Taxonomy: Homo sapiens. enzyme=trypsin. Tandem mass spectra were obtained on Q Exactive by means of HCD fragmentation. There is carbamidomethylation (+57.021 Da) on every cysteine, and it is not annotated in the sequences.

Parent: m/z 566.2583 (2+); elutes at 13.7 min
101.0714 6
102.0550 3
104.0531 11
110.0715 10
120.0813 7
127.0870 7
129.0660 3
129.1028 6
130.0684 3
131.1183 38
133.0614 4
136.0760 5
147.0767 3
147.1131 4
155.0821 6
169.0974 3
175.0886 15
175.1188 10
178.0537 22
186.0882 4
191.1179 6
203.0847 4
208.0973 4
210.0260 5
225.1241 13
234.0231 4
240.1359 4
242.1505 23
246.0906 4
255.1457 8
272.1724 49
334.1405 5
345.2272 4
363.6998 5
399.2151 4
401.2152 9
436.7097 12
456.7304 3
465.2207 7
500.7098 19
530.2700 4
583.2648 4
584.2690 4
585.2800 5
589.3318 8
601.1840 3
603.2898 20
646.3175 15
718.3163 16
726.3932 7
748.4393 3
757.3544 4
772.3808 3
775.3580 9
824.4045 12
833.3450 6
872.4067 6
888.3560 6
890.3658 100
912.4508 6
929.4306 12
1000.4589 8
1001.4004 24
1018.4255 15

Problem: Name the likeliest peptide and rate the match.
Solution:
- MAGPEGEDLGR	99%

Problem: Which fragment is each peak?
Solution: 646.32 (y6), 175.09 (a2), 436.71 (y8++), 929.43 (y9), 104.05 (imm. M), 175.12 (y1), 775.36 (y7), 1000.46 (y10), 465.22 (y9++), 872.41 (y8), 345.23 (y3), 203.08 (b2), 757.35 (y7-H2O), 102.06 (imm. E)

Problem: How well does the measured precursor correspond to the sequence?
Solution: Computed m/z 566.2586, giving -0.5 ppm error.

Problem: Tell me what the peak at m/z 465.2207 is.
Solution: The ion y9++ accounts for m/z 465.2207: the last 9 residues (GPEGEDLGR), charge 2+.